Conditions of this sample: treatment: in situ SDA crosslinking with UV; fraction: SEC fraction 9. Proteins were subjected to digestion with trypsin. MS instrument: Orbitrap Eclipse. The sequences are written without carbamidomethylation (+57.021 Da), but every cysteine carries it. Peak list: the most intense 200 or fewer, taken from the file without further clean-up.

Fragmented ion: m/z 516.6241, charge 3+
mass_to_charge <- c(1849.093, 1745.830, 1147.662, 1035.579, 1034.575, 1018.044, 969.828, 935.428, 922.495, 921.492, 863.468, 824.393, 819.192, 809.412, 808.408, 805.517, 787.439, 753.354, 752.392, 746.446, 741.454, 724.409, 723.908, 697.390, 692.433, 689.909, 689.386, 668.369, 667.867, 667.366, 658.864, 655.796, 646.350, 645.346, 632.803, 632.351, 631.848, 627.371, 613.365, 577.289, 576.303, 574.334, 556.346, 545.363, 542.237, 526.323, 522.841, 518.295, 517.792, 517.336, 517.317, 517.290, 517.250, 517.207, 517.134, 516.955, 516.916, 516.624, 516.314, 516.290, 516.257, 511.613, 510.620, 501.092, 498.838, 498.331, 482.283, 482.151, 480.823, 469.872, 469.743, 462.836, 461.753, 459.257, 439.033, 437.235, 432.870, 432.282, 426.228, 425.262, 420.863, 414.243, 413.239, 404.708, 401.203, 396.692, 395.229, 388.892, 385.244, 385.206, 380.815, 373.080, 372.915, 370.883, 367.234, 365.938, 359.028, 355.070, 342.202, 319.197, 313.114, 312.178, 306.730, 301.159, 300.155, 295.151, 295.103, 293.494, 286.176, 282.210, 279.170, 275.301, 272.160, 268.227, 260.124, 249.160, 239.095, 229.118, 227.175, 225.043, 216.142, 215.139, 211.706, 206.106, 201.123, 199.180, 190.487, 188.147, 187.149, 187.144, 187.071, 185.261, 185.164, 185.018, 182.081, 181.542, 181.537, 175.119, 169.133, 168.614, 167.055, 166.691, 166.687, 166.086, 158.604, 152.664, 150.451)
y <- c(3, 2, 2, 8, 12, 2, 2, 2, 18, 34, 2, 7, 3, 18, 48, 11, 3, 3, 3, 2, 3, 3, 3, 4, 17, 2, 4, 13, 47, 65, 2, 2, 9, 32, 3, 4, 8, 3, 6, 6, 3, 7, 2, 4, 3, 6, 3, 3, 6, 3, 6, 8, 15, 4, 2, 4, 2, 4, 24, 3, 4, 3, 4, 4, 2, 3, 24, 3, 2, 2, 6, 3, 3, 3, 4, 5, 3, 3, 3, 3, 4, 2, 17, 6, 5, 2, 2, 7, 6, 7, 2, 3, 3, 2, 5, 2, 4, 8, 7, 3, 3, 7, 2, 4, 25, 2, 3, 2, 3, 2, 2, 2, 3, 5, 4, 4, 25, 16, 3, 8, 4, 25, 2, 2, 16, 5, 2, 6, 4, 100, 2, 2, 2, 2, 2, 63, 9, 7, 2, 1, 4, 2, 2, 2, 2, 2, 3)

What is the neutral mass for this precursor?
Using (m/z − 1.00728) × 3, the mass is 1546.850 Da.

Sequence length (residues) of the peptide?
Residues: 13.

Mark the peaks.
175.119 is y(1) +R | 312.178 is y(2) +H | 425.262 is y(3) +L | 482.283 is y(4) +G | 645.346 is y(5) +Y | 808.408 is y(6) +Y | 404.708 is y(6)^2+ | 921.492 is y(7) +L | 1034.575 is y(8) +L | 1147.662 is y(9) +I | 574.334 is y(9)^2+ | 631.848 is y(10)^2+ +D | 667.366 is y(11)^2+ +A | 723.908 is y(12)^2+ +L | 215.139 is b(2) +TL | 286.176 is b(3) +A | 401.203 is b(4) +D | 627.371 is b(6) +IL | 295.151 is y(2)-NH3 | 187.144 is a(2) | 510.620 is precursor-H2O^3+ | 516.624 is precursor^3+ | 187.071 is internal AD | 199.180 is internal IL-CO | 201.123 is internal DI-CO | 227.175 is internal IL | 229.118 is internal DI | 300.155 is internal LAD | 342.202 is internal DIL | 413.239 is internal LADI | 188.147 is a(2) isotope | 216.142 is b(2) isotope | 301.159 is internal LAD isotope | 414.243 is internal LADI isotope | 516.955 is precursor^3+ isotope | 632.351 is y(10)^2+ isotope | 646.350 is y(5) isotope | 667.867 is y(11)^2+ isotope | 668.369 is y(11)^2+ 2nd isotope | 724.409 is y(12)^2+ isotope | 809.412 is y(6) isotope | 922.495 is y(7) isotope | 1035.579 is y(8) isotope

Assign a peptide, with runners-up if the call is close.
TLADILLYYGLHR (confident, 99%)

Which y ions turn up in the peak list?
y1, y2, y3, y4, y5, y6, y7, y8, y9, y10, y11 and y12.

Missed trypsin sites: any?
It has none.